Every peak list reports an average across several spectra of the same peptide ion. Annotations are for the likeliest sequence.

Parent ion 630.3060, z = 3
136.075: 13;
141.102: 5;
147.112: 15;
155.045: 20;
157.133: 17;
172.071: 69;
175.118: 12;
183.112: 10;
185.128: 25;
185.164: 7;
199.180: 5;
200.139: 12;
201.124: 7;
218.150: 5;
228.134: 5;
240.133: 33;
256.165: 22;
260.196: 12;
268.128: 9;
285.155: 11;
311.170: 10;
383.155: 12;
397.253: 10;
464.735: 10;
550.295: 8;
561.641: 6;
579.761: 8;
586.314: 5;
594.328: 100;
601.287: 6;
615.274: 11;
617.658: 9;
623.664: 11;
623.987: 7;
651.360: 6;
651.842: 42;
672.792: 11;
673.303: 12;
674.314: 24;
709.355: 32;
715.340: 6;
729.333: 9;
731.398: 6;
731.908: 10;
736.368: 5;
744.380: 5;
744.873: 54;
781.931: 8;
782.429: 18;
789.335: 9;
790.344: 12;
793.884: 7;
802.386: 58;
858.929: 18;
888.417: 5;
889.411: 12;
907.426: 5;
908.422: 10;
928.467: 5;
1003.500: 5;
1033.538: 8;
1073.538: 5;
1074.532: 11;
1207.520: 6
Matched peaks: imm. Y (136.075) | y1 (147.112) | b2-H2O (155.045) | int. IA-CO (157.133) | int. IA (185.128) | y2 (260.196) | b3-H2O (268.128) | b4-H2O (383.155) | y3 (397.253) | y10++ (594.328) | y11++ (651.842) | b13-H2O++ (673.303) | y12++ (709.355) | y13++ (744.873) | y14++ (802.386) | y15++ (858.929)
Leading candidate: GN[+0.9840]LDAN[+0.9840]N[+0.9840]YRTGIAEHIK (very strong)
Share of listed intensity explained: 47% | Bonds covered: 9 of 16 | From protein: 5-methyltetrahydropteroyltriglutamate--homocysteine methyltransferase (metE, P25665) | Species: Escherichia coli

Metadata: Sample organism: Escherichia coli. The technique used to fragment the peptides was HCD.